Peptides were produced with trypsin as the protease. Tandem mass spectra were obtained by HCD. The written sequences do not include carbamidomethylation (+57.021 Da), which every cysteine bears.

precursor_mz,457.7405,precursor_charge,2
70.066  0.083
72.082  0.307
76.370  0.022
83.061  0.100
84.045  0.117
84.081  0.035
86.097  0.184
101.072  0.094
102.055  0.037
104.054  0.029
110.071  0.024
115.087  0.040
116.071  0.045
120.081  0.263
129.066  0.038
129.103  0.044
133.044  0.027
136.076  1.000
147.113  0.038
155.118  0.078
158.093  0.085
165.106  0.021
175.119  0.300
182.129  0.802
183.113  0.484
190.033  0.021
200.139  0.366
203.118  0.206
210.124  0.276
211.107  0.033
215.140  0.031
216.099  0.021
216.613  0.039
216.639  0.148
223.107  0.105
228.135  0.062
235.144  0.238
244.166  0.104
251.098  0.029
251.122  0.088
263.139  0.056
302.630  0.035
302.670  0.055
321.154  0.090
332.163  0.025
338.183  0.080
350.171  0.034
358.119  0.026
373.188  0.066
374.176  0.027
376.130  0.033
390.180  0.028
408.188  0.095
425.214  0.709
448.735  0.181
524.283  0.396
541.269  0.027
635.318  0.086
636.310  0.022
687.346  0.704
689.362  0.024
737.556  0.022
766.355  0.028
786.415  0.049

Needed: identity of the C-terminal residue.
Residue: arginine (R).

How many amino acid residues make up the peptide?
The peptide has 7 residues.

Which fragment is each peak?
y1 +R: 175.119
y2 +Y: 338.183
y3 +S: 425.214
y4 +V: 524.283
y5 +Y: 687.346
y6 +V: 786.415
b2 +QV: 228.135
y1-NH3: 158.093
y2-NH3: 321.154
y3-NH3: 408.188
b2-H2O: 210.124
b2-NH3: 211.107
b3-H2O: 373.188
a1: 101.072
a2: 200.139
precursor-H2O²⁺: 448.735
internal-VY-CO: 235.144
internal-VY: 263.139
internal-YVS-H2O: 332.163
internal-YVS: 350.171
immonium V: 72.082
immonium Q-NH3: 84.045
immonium Y: 136.076

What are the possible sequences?
QVYVSYR
Chance of being right: 99%

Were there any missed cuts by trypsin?
It has none.

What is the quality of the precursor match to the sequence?
With a calculated m/z of 457.7402, the error comes to +0.7 ppm.